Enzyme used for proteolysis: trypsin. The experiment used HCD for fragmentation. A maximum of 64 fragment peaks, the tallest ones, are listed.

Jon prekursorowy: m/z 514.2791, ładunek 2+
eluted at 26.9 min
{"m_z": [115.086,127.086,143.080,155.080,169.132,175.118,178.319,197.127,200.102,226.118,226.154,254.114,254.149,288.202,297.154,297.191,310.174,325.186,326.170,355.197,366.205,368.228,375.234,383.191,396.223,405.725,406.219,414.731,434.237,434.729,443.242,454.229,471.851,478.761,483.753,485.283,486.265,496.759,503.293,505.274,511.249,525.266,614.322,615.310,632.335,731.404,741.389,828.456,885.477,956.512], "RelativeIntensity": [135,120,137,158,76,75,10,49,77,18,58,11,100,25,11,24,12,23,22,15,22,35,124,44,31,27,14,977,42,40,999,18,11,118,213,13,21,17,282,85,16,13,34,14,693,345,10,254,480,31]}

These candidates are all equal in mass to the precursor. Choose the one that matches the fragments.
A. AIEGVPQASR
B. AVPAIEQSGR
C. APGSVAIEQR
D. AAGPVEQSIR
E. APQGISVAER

The peptide is AAGPVEQSIR (D). Matched ions (b and y): 3 for A, 3 for B, 4 for C, 18 for D and 6 for E.

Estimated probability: 0.99
Peak assignments: 115.09 a2, 127.09 GP-28 internal, 143.08 b2, 155.08 GP internal, 169.13 PV-28 internal, 175.12 y1, 197.13 PV internal, 200.10 b3, 226.12 AGP internal, 254.15 GPV internal, 288.20 y2, 297.15 b4, 325.19 AGPV internal, 326.17 PVE internal, 366.21 y6^2+, 368.23 a5, 375.23 y3, 383.19 GPVE internal, 396.22 b5, 405.73 y7-18^2+, 406.22 y7-17^2+, 414.73 y7^2+, 434.24 y8-18^2+, 434.73 y8-17^2+, 443.24 y8^2+, 454.23 PVEQ internal, 478.76 y9^2+, 485.28 y4-18, 486.27 y4-17, 503.29 y4, 505.27 p-18^2+, 525.27 b6, 614.32 y5-18, 615.31 y5-17, 632.34 y5, 731.40 y6, 828.46 y7, 885.48 y8, 956.51 y9